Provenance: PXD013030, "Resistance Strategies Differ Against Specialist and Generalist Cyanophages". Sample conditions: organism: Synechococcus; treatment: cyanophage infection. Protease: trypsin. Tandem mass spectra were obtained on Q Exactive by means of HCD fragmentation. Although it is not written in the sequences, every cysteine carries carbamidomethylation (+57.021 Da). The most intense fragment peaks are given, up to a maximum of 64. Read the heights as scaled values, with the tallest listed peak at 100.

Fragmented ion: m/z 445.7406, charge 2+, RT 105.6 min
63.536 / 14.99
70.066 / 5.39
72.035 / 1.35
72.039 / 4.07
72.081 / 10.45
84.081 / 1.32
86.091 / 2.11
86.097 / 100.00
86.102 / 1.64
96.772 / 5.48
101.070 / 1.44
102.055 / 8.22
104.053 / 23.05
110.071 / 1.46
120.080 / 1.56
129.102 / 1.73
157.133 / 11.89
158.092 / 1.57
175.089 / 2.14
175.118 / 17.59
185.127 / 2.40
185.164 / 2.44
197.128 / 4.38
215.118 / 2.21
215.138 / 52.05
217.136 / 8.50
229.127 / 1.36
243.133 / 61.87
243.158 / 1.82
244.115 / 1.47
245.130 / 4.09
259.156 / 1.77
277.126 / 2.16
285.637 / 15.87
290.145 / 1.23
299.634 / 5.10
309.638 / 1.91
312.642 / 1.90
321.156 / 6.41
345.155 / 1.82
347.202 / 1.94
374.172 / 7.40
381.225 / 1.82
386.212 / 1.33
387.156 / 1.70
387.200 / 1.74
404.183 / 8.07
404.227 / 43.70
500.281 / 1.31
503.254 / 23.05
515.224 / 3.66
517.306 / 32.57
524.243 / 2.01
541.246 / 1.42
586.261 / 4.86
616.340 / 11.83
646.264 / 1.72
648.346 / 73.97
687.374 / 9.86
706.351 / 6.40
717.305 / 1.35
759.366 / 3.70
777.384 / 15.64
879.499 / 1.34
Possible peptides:
1. IEMLGTAR - 50%
2. LEMLGTAR - 50%
I/L variants: identical fragment masses.
Precursor neutral mass: 889.467 Da
Identified fragments, taking the likeliest candidate: 86.097: Imm-L/I | 102.055: Imm-E | 104.053: Imm-M | 158.092: y1-NH3 | 175.118: y1 | 215.138: a2 | 217.136: int. ML-CO | 229.127: y2-NH3 | 243.133: b2 | 245.130: int. ML | 259.156: y5^2+ | 347.202: y3 | 374.172: b3 | 386.212: y4-H2O | 387.200: y4-NH3 | 404.227: y4 | 500.281: y5-NH3 | 517.306: y5 | 648.346: y6 | 777.384: y7